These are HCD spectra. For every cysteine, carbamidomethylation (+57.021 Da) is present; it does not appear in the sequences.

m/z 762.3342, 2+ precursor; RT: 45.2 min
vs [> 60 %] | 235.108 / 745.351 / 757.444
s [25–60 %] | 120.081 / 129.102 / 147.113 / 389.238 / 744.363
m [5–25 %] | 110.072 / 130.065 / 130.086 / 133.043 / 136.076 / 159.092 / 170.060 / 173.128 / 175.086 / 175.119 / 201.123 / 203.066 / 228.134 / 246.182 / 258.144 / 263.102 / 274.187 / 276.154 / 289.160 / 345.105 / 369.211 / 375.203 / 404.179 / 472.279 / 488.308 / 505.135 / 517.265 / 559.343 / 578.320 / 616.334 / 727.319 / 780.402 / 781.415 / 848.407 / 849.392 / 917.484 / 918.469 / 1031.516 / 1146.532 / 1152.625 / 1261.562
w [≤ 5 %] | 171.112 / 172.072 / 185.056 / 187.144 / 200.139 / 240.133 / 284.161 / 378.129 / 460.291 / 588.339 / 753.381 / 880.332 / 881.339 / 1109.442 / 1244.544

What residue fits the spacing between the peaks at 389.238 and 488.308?
Taking the difference yields 99.070, in agreement with valine (V), residue mass 99.068.

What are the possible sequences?
DFN(deam)DNCPTAVLEK
Posterior probability: 99%

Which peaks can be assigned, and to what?
235.108 a2
757.444 y7
120.081 immonium F
147.113 y1
389.238 y3
129.102 y1-H2O
263.102 b2
1261.562 y11
1031.516 y9
258.144 y2-H2O
276.154 y2
130.086 y1-NH3
488.308 y4
345.105 N(deam)DN internal
559.343 y5
505.135 N(deam)DNC internal
133.043 immonium C(cam)
369.211 PTAV internal
171.112 AV internal
378.129 b3
1244.544 y11-NH3

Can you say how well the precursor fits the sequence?
Using the theoretical m/z of 762.3378, one obtains an error of -4.7 ppm.